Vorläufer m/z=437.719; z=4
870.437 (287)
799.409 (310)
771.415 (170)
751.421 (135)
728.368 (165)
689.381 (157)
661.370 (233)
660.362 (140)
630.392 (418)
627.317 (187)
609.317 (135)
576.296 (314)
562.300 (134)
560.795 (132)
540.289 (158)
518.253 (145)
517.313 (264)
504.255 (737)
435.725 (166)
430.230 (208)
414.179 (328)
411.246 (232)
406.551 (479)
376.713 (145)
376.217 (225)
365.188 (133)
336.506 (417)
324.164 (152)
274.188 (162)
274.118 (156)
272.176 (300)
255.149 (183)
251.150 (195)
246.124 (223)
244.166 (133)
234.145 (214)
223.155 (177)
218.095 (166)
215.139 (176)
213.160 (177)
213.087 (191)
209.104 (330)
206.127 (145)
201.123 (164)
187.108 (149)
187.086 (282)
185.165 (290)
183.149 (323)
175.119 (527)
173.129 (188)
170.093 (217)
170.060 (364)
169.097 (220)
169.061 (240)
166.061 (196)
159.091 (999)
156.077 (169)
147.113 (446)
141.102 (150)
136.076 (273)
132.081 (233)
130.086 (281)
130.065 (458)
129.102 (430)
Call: EGSWAPLHAATSEHVR
Confidence: 99%
PTMs: none
Elemental formula: C76H114N24O24
Share of listed intensity explained: 35%
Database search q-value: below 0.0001
Source protein: WD_REPEATS_REGION domain-containing protein (CELE_F46C5.9, G5EFD7)
Species: Caenorhabditis elegans
Measured neutral mass: 1746.847 Da
Order taken from the database: E1-W4
Interpreted peaks: 159.091: Imm-W; 504.255: y9++; 175.119: y1; 406.551: y11+++; 336.506: y9+++; 799.409: y7; 870.437: y8; 169.061: b2-H2O; 411.246: y3; 430.230: y12+++; 627.317: y5; 435.725: y8++; 728.368: y6; 274.188: y2; 540.289: y4; 206.127: y3++; 609.317: y11++; 560.795: y10++

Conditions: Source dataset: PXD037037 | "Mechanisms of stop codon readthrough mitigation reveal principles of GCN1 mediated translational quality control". Species listed for the study: Caenorhabditis elegans and Homo sapiens. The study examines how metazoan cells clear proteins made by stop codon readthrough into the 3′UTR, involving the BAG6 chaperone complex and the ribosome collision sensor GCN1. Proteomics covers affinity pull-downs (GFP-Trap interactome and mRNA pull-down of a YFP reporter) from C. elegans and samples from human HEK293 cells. The enzyme used for digestion was trypsin. For these measurements the instrument was Q Exactive HF and fragmentation was done by HCD.